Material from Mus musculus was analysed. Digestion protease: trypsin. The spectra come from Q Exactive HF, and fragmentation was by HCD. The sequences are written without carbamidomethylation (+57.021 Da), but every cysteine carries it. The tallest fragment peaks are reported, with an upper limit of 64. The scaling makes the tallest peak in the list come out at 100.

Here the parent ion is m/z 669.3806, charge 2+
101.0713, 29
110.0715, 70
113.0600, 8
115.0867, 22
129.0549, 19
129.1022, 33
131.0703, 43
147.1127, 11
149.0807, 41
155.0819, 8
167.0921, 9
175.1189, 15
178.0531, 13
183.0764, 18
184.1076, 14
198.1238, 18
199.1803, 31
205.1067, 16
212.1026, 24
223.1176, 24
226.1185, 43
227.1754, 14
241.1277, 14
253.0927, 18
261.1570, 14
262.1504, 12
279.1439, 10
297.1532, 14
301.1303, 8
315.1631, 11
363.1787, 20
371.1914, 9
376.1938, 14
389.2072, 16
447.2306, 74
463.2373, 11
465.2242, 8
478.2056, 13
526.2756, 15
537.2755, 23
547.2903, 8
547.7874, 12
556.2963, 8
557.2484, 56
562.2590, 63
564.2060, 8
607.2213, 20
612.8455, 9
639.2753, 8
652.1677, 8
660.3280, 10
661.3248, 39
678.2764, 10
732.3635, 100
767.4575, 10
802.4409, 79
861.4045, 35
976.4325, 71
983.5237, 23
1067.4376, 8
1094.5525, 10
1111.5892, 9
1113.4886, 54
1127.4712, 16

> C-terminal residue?
The residue is lysine (K).

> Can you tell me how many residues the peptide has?
A total of 12 residues.

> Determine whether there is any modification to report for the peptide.
No reportable modification.

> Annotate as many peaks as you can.
101.0713 → imm(Q)
110.0715 → imm(H)
129.1022 → y1-H2O
147.1127 → y1
199.1803 → a2
227.1754 → b2
261.1570 → y3
389.2072 → y4
526.2756 → y5
547.2903 → y10-H2O++
547.7874 → y10-NH3++
556.2963 → y10++
612.8455 → y11++
767.4575 → y7
983.5237 → y9
1094.5525 → y10-NH3
1111.5892 → y10

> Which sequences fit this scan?
1. ILQSEKIHQGGK - 99%

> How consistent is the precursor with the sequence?
Calculated m/z 669.3804 implies an error of +0.3 ppm.

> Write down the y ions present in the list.
y1, y3, y4, y5, y7, y9, y10 and y11.